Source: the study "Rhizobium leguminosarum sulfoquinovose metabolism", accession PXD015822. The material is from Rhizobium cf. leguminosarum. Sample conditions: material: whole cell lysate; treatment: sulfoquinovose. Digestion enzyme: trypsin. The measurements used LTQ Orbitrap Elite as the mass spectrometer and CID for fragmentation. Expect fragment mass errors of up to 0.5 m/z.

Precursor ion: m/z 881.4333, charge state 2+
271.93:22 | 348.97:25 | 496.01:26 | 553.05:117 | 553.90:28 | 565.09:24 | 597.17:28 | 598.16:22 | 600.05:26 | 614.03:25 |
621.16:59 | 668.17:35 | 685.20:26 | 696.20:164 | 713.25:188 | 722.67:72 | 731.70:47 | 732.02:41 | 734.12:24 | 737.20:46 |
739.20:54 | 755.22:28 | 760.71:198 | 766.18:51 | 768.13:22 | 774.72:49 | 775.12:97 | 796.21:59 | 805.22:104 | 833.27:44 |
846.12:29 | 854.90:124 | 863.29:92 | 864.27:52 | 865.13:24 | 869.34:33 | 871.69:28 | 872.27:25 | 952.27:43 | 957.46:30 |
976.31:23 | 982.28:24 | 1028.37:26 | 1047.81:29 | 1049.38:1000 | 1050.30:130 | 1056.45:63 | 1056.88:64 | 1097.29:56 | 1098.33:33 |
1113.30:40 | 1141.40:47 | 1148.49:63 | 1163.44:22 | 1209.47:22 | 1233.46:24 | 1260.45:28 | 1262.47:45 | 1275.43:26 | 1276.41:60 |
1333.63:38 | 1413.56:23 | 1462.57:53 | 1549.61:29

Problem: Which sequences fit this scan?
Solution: WIEANVPFPSTMVDR, high

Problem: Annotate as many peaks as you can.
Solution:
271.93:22 [?] | 348.97:25 [?] | 496.01:26 [?] | 553.05:117 [?] | 553.90:28 [?] | 565.09:24 [?] | 597.17:28 [b_5-NH3+] | 598.16:22 [?] | 600.05:26 [?] | 614.03:25 [b_5+] |
621.16:59 [y_5+] | 668.17:35 [?] | 685.20:26 [a_6+] | 696.20:164 [b_6-NH3+] | 713.25:188 [b_6+] | 722.67:72 [?] | 731.70:47 [y_13++] | 732.02:41 [?] | 734.12:24 [?] | 737.20:46 [?] |
739.20:54 [?] | 755.22:28 [?] | 760.71:198 [?] | 766.18:51 [?] | 768.13:22 [?] | 774.72:49 [?] | 775.12:97 [?] | 796.21:59 [?] | 805.22:104 [y_7+] | 833.27:44 [?] |
846.12:29 [?] | 854.90:124 [?] | 863.29:92 [?] | 864.27:52 [?] | 865.13:24 [?] | 869.34:33 [?] | 871.69:28 [?] | 872.27:25 [prec-H2O++] | 952.27:43 [y_8+] | 957.46:30 [b_8+] |
976.31:23 [?] | 982.28:24 [?] | 1028.37:26 [?] | 1047.81:29 [?] | 1049.38:1000 [y_9+] | 1050.30:130 [y_9+ isotope] | 1056.45:63 [?] | 1056.88:64 [?] | 1097.29:56 [?] | 1098.33:33 [?] |
1113.30:40 [?] | 1141.40:47 [b_10+] | 1148.49:63 [y_10+] | 1163.44:22 [?] | 1209.47:22 [?] | 1233.46:24 [?] | 1260.45:28 [?] | 1262.47:45 [y_11+] | 1275.43:26 [?] | 1276.41:60 [?] |
1333.63:38 [y_12+] | 1413.56:23 [?] | 1462.57:53 [y_13+] | 1549.61:29 [?]

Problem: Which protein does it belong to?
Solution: D-mannonate oxidoreductase (A4A59_00535, A0A154ILV9, Rhizobium leguminosarum), residues 213 to 227 (other genes whose proteins hold it: 20).

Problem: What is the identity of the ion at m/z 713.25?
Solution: The signal at m/z 713.25 corresponds to b_6+, namely the first 6 residues (WIEANV), charge 1+.

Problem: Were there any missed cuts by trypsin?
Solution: Missed sites: 0.

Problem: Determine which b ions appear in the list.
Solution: b5, b6, b8 and b10.